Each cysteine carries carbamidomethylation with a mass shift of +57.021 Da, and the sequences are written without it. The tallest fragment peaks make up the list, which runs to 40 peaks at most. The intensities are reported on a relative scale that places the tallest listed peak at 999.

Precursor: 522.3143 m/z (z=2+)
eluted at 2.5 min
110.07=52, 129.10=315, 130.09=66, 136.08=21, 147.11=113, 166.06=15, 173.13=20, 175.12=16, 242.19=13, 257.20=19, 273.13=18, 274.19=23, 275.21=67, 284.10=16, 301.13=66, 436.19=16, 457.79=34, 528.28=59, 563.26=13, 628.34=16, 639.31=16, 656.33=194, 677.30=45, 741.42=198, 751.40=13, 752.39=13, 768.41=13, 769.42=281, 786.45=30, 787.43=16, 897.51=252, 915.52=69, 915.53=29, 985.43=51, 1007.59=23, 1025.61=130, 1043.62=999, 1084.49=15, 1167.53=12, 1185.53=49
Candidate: ERLEQIKK
ID confidence: 99%
Not ruled out: n/a
Monoisotopic mass: 1042.6135 Da | Precursor mass error: +0.5 ppm | Bonds covered: 5 of 7 | Order taken from the database: R2-E4
Interpreted peaks: {"1043.62": "prec", "129.10": "y1-H2O", "769.42": "b6", "897.51": "b7", "741.42": "a6", "656.33": "b5", "147.11": "y1", "275.21": "y2", "130.09": "y1-NH3", "528.28": "b4", "457.79": "y7++", "257.20": "y2-H2O", "639.31": "b5-NH3", "628.34": "a5", "751.40": "b6-H2O", "752.39": "b6-NH3"}

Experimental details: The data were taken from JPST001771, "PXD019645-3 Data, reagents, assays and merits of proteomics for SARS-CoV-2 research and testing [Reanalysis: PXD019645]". Sample details: material: cells. Protease used: trypsin. The instrument was Orbitrap Fusion Lumos.